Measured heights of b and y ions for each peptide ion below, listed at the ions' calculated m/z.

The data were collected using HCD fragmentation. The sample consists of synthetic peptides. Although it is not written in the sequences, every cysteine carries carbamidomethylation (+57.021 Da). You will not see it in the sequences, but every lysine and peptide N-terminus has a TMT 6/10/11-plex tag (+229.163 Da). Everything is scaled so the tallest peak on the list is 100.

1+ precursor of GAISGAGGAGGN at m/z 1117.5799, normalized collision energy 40
	x=133.06 y=4 y1
	x=190.08 y=2 y2
	x=247.10 y=3 y3
	x=287.19 y=38 b1
	x=358.23 y=100 b2
	x=471.31 y=36 b3
	x=558.34 y=28 b4
	x=615.37 y=30 b5
	x=686.40 y=13 b6
	x=743.42 y=13 b7
	x=800.45 y=11 b8
	x=871.48 y=3 b9
	x=928.50 y=2 b10

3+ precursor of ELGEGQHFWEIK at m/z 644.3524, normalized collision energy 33
	x=359.21 y=6 b1
	x=376.28 y=38 y1
	x=472.30 y=5 b2
	x=476.28 y=1 y5(2+)
	x=489.36 y=38 y2
	x=490.75 y=100 b7(2+)
	x=529.32 y=4 b3
	x=544.81 y=10 y6(2+)
	x=564.29 y=31 b8(2+)
	x=618.40 y=34 y3
	x=637.35 y=2 y8(2+)
	x=657.33 y=6 b9(2+)
	x=658.36 y=11 b4
	x=715.38 y=6 b5
	x=721.85 y=9 b10(2+)
	x=778.39 y=1 b11(2+)
	x=804.48 y=41 y4
	x=843.44 y=39 b6
	x=951.55 y=16 y5
	x=980.50 y=4 b7
	x=1088.61 y=1 y6

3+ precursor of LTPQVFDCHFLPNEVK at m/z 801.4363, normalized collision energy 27
	x=343.25 y=7 b1
	x=376.28 y=18 y1
	x=408.24 y=4 y5(2+)
	x=444.30 y=15 b2
	x=464.79 y=1 y6(2+)
	x=475.34 y=9 y2
	x=604.39 y=5 y3
	x=606.85 y=2 y8(2+)
	x=664.34 y=35 b9(2+)
	x=669.41 y=13 b4
	x=686.87 y=2 y9(2+)
	x=718.43 y=8 y4
	x=737.87 y=26 b10(2+)
	x=768.48 y=16 b5
	x=794.41 y=13 b11(2+)
	x=815.48 y=100 y5
	x=915.55 y=8 b6
	x=928.57 y=24 y6
	x=980.00 y=2 y14(2+)
	x=1030.58 y=23 b7
	x=1075.63 y=10 y7
	x=1190.61 y=25 b8
	x=1212.69 y=2 y8
	x=1327.67 y=2 b9

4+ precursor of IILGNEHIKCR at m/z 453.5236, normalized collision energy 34
	x=175.12 y=12 y1
	x=314.86 y=12 y5(3+)
	x=343.25 y=46 b1
	x=346.71 y=19 y3(2+)
	x=395.88 y=4 y7(3+)
	x=403.25 y=54 y4(2+)
	x=414.89 y=8 y8(3+)
	x=456.34 y=100 b2
	x=471.78 y=65 y5(2+)
	x=503.80 y=8 b7(2+)
	x=536.30 y=23 y6(2+)
	x=569.42 y=15 b3
	x=593.32 y=31 y7(2+)
	x=621.83 y=65 y8(2+)
	x=626.44 y=23 b4
	x=678.37 y=12 y9(2+)
	x=740.49 y=12 b5
	x=869.53 y=4 b6

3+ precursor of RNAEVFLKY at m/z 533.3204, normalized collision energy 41
	x=182.08 y=9 y1
	x=193.64 y=9 b1(2+)
	x=250.66 y=14 b2(2+)
	x=286.18 y=8 b3(2+)
	x=350.70 y=100 b4(2+)
	x=400.23 y=27 b5(2+)
	x=473.77 y=42 b6(2+)
	x=500.31 y=5 b2
	x=530.31 y=12 b7(2+)
	x=539.34 y=99 y2
	x=571.35 y=7 b3
	x=652.42 y=61 y3
	x=700.39 y=70 b4
	x=799.49 y=70 y4
	x=898.56 y=10 y5
	x=946.53 y=31 b6
	x=1059.61 y=15 b7

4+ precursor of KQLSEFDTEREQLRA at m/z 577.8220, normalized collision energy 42
	x=246.16 y=11 y2
	x=294.22 y=24 b1(2+)
	x=358.25 y=45 b2(2+)
	x=359.24 y=13 y3
	x=386.72 y=23 y6(2+)
	x=414.79 y=32 b3(2+)
	x=451.25 y=4 y7(2+)
	x=458.31 y=35 b4(2+)
	x=487.30 y=26 y4
	x=501.77 y=86 y8(2+)
	x=522.83 y=83 b5(2+)
	x=559.28 y=2 y9(2+)
	x=564.98 y=7 b10(3+)
	x=587.43 y=8 b1
	x=596.36 y=20 b6(2+)
	x=608.00 y=5 b11(3+)
	x=616.34 y=32 y5
	x=632.82 y=11 y10(2+)
	x=650.68 y=10 b12(3+)
	x=653.87 y=100 b7(2+)
	x=688.38 y=9 b13(3+)
	x=697.34 y=3 y11(2+)
	x=704.40 y=9 b8(2+)
	x=715.49 y=4 b2
	x=740.85 y=8 y12(2+)
	x=768.92 y=7 b9(2+)
	x=797.40 y=5 y13(2+)
	x=861.43 y=5 y14(2+)
	x=1002.53 y=3 y8

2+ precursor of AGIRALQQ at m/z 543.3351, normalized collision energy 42
	x=147.08 y=70 y1
	x=275.14 y=21 y2
	x=301.21 y=45 b1
	x=314.21 y=100 b4(2+)
	x=349.73 y=36 b5(2+)
	x=358.23 y=55 b2
	x=406.27 y=36 b6(2+)
	x=470.30 y=76 b7(2+)
	x=471.31 y=100 b3
	x=615.36 y=12 y5
	x=627.41 y=9 b4
	x=698.45 y=9 b5
	x=728.44 y=21 y6
	x=785.46 y=58 y7
	x=811.54 y=12 b6

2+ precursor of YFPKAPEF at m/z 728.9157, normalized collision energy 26
	x=166.09 y=2 y1
	x=392.18 y=16 y3
	x=393.23 y=59 b1
	x=463.22 y=4 y4
	x=497.81 y=25 b4(2+)
	x=532.80 y=6 y7(2+)
	x=533.33 y=89 b5(2+)
	x=540.30 y=73 b2
	x=581.85 y=3 b6(2+)
	x=637.35 y=4 b3
	x=646.38 y=100 b7(2+)
	x=820.48 y=6 y5
	x=917.53 y=81 y6
	x=994.61 y=7 b4
	x=1064.60 y=41 y7

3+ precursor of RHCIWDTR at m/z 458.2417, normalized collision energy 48
	x=175.12 y=52 y1
	x=193.64 y=3 b1(2+)
	x=262.17 y=13 b2(2+)
	x=276.17 y=100 y2
	x=342.18 y=9 b3(2+)
	x=386.27 y=9 b1
	x=391.19 y=5 y3
	x=398.73 y=2 b4(2+)
	x=523.33 y=2 b2
	x=549.28 y=2 b6(2+)
	x=577.27 y=4 y4
	x=683.36 y=1 b3
	x=690.36 y=3 y5
	x=850.39 y=2 y6

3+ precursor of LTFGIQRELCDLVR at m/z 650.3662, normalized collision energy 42
	x=175.12 y=100 y1
	x=274.19 y=6 y2
	x=343.25 y=21 b1
	x=387.27 y=50 y3
	x=444.30 y=18 b2
	x=502.30 y=6 y4
	x=523.32 y=4 b7(2+)
	x=530.78 y=2 y8(2+)
	x=587.84 y=6 b8(2+)
	x=591.37 y=11 b3
	x=644.38 y=4 b9(2+)
	x=648.39 y=51 b4
	x=662.33 y=10 y5
	x=679.86 y=2 y11(2+)
	x=724.40 y=3 b10(2+)
	x=753.40 y=3 y12(2+)
	x=761.48 y=14 b5
	x=775.41 y=11 y6
	x=781.91 y=54 b11(2+)
	x=803.92 y=5 y13(2+)
	x=838.46 y=5 b12(2+)
	x=887.99 y=4 b13(2+)
	x=889.53 y=5 b6
	x=904.46 y=10 y7

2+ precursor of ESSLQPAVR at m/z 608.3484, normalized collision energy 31
	x=175.12 y=100 y1
	x=274.19 y=21 y2
	x=359.21 y=23 b1
	x=442.28 y=21 y4
	x=446.24 y=8 b2
	x=533.28 y=11 b3
	x=570.34 y=9 y5
	x=646.36 y=21 b4
	x=683.42 y=10 y6
	x=770.45 y=10 y7
	x=774.42 y=83 b5
	x=857.48 y=36 y8
	x=942.51 y=20 b7
	x=1041.58 y=27 b8

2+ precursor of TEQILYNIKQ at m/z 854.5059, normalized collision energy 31
	x=331.22 y=15 b1
	x=460.26 y=27 b2
	x=504.33 y=34 y2
	x=588.32 y=41 b3
	x=617.42 y=15 y3
	x=701.40 y=45 b4
	x=731.46 y=31 y4
	x=781.47 y=100 b9(2+)
	x=814.49 y=48 b5
	x=894.52 y=42 y5
	x=977.55 y=24 b6
	x=1007.61 y=42 y6
	x=1091.59 y=30 b7
	x=1120.69 y=18 y7
	x=1204.68 y=24 b8
	x=1248.75 y=17 y8
	x=1377.79 y=13 y9

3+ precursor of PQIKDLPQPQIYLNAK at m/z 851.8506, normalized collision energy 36
	x=376.28 y=22 y1
	x=447.31 y=22 y2
	x=455.28 y=7 b2
	x=463.32 y=5 b4(2+)
	x=520.83 y=100 b5(2+)
	x=561.36 y=34 y3
	x=568.37 y=6 b3
	x=577.37 y=37 b6(2+)
	x=588.35 y=7 y8(2+)
	x=625.90 y=15 b7(2+)
	x=674.44 y=27 y4
	x=689.93 y=75 b8(2+)
	x=738.45 y=4 b9(2+)
	x=802.48 y=42 b10(2+)
	x=837.50 y=44 y5
	x=859.02 y=16 b11(2+)
	x=925.62 y=4 b4
	x=940.56 y=10 b12(2+)
	x=950.59 y=21 y6
	x=993.59 y=2 y13(2+)
	x=997.10 y=3 b13(2+)
	x=1040.65 y=26 b5
	x=1050.14 y=1 y14(2+)
	x=1054.12 y=2 b14(2+)
	x=1078.65 y=5 y7
	x=1089.64 y=2 b15(2+)
	x=1153.73 y=17 b6
	x=1175.70 y=37 y8
	x=1250.79 y=1 b7
	x=1303.76 y=3 y9
	x=1378.85 y=16 b8
	x=1400.81 y=9 y10
	x=1513.89 y=5 y11